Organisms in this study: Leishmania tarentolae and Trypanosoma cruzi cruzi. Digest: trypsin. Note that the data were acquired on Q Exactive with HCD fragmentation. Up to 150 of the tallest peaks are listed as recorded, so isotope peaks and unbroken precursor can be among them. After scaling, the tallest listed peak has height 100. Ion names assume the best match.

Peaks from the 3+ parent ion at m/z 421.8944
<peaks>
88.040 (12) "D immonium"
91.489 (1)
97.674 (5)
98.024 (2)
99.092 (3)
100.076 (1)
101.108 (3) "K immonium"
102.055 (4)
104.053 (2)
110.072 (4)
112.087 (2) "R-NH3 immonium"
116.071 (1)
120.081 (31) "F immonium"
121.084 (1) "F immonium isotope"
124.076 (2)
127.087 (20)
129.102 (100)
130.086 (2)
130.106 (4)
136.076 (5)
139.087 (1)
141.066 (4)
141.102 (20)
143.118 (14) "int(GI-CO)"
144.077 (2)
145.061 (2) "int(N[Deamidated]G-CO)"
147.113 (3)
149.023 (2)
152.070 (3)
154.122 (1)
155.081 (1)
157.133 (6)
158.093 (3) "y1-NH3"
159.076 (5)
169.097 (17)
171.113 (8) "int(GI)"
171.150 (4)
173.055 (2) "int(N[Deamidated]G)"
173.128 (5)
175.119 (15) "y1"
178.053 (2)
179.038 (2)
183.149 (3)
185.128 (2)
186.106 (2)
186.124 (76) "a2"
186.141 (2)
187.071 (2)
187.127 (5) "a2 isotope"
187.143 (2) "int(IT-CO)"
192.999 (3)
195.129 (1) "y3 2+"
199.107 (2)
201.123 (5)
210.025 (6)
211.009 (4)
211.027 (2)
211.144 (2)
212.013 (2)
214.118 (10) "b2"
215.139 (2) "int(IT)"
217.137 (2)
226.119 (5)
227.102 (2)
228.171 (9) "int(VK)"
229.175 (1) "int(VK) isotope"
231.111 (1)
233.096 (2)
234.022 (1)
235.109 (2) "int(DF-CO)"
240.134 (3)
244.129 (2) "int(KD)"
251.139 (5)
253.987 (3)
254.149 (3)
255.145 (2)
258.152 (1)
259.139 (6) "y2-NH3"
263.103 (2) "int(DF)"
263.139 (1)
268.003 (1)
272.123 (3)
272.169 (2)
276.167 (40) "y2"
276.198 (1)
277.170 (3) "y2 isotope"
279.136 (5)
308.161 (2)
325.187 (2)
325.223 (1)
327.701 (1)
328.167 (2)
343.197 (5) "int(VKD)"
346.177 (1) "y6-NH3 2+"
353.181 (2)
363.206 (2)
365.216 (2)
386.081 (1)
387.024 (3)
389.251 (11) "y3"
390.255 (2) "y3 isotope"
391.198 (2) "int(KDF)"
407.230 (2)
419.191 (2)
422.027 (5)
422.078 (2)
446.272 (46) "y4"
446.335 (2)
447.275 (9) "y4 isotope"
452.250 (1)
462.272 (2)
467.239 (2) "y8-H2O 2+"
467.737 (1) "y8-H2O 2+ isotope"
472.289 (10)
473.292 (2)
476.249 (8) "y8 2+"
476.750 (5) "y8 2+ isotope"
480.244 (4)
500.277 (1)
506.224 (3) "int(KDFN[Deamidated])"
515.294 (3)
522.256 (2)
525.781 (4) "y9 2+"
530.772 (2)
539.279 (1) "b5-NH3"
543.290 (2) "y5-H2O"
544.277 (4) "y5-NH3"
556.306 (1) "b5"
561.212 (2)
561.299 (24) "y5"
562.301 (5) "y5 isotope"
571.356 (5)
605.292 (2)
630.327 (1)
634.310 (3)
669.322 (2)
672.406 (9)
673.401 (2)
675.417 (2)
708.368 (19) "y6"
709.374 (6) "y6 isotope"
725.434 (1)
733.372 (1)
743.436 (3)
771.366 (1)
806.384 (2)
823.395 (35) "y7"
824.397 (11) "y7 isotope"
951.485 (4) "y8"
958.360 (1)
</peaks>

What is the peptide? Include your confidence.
{"NVVKDFN[Deamidated]GITR": "99%"}

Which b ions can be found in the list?
b2 and b5.

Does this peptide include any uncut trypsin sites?
The chain stayed uncut after K4, which makes 1.

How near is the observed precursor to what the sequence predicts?
The mass error is -0.4 ppm, as the calculated m/z is 421.8946.

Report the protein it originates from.
GTP-binding protein-like protein (LtaPh_2602600, A0A640KJ98, Leishmania tarentolae), residues 166 to 176.